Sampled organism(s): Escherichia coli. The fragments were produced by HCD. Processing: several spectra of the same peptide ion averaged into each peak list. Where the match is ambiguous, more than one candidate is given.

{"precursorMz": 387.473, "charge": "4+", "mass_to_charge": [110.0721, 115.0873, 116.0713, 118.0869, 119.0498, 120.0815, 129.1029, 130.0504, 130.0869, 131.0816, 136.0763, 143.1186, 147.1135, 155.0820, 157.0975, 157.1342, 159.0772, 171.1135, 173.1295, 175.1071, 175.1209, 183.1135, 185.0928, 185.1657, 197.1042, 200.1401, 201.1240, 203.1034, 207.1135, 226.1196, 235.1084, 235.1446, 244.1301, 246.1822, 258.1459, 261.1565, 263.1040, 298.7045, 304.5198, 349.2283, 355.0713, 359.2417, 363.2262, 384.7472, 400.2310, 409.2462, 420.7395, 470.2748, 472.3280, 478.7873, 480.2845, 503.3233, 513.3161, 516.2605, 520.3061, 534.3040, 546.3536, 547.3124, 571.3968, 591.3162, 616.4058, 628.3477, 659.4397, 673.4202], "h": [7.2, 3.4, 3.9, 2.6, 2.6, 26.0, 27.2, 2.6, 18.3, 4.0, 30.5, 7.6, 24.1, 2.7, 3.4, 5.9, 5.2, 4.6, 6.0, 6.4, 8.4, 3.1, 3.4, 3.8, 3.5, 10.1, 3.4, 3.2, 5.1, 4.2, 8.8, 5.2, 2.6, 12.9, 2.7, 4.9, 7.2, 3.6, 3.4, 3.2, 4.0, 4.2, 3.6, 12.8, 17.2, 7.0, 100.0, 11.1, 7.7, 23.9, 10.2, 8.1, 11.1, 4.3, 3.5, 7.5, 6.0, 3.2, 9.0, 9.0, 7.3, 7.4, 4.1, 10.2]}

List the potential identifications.
* GRILREDVQAYVK [0.99]

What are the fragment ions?
147.11 is y1, 246.18 is y2, 409.25 is y3, 480.28 is y4, 298.70 is b5(2+), 363.23 is b6(2+), 420.74 is b7(2+), 470.27 is b8(2+), 534.30 is b9(2+), 129.10 is y1-H2O, 130.09 is y1-NH3, 591.32 is y5-NH3, 197.10 is b2-NH3, 207.11 is internal AY-CO, 235.11 is internal AY, 136.08 is immonium Y

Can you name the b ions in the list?
b5, b6, b7, b8 and b9.